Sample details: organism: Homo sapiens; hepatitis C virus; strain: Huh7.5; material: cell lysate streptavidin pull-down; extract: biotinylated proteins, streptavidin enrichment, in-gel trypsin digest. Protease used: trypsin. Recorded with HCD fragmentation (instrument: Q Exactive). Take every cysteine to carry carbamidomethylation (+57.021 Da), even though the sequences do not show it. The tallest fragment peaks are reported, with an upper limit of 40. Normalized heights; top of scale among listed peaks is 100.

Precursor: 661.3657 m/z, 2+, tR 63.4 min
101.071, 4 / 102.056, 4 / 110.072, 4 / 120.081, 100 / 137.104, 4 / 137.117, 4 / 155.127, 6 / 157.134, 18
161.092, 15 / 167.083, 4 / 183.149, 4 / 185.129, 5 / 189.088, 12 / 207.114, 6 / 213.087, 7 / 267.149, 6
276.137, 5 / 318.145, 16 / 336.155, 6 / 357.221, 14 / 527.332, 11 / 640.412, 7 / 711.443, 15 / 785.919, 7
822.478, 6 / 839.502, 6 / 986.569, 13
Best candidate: TSFFQALGITTK[+8.0142] 99%
Formula: C55[13C]6H96N12[15N]2O18
Theoretical neutral mass: 1320.7169 Da
Error: -0.0 ppm
Backbone bonds with an ion: 8 of 11
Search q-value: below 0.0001
Peak annotations:
m/z 101.071: Imm-Q
m/z 120.081: Imm-F
m/z 137.117: y1-H2O+
m/z 155.127: y1+
m/z 157.134: int(AL-CO)
m/z 161.092: a2+
m/z 185.129: int(AL)
m/z 189.088: b2+
m/z 276.137: int(FQ)
m/z 318.145: b3-H2O+
m/z 336.155: b3+
m/z 357.221: y3+
m/z 527.332: y5+
m/z 640.412: y6+
m/z 711.443: y7+
m/z 822.478: y8-NH3+
m/z 839.502: y8+
m/z 986.569: y9+